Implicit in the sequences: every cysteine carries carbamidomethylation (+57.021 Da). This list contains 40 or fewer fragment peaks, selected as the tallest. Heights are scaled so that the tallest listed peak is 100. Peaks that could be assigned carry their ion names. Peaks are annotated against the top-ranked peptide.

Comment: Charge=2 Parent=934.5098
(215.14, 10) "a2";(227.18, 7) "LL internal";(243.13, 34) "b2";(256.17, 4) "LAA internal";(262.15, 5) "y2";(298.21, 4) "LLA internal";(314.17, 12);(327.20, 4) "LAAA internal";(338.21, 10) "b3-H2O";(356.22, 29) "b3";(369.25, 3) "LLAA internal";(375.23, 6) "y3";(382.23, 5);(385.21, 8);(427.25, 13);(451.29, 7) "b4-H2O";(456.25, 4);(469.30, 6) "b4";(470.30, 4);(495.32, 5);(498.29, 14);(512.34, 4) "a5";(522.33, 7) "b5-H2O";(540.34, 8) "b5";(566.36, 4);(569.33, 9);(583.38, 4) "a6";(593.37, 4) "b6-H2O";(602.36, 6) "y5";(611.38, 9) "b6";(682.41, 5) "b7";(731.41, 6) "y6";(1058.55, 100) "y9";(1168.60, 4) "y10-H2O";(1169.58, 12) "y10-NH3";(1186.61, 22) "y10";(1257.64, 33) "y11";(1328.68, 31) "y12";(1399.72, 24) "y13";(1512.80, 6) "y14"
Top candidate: ELLLAAAQPTEEQVLSR
Reliability: 0.99
Formula: C81H138N22O28
Calculated monoisotopic mass: 1867.0051 Da
Share of listed intensity explained: 84%
Backbone bonds with an ion: 11 of 16
Residues whose order the peaks leave open: E1-L2, P9-E11, Q13-V14, S16-R17

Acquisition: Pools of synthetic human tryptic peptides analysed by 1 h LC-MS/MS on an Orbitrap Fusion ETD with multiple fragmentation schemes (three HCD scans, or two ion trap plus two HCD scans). Sample details: run type: standard. The experiment used HCD for fragmentation. Source: synthetic peptides.